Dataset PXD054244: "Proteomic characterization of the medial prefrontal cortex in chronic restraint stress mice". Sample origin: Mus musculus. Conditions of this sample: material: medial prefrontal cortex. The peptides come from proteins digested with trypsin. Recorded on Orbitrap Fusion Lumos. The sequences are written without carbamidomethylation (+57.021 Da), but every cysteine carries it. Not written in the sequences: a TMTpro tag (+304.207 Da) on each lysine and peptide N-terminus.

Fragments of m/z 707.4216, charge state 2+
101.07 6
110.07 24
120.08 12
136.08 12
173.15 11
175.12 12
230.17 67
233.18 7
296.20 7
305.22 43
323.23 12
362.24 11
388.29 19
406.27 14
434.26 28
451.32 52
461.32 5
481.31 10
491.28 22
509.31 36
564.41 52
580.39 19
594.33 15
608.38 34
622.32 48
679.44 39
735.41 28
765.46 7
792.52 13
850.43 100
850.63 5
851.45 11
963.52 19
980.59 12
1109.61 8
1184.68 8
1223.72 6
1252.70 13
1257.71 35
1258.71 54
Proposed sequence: EGMIDIK
Est. probability: 99%
Mass error: +6.5 ppm
Intensity explained: 52%
Cleavages seen: 6 of 6
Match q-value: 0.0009
Organism: Mus musculus
Peak identities: 305.22 = whole tag, 406.27 = a1, 434.26 = b1, 451.32 = y1, 491.28 = b2, 564.41 = y2, 594.33 = a3, 622.32 = b3, 679.44 = y3, 735.41 = b4, 792.52 = y4, 850.43 = b5, 963.52 = b6, 980.59 = y6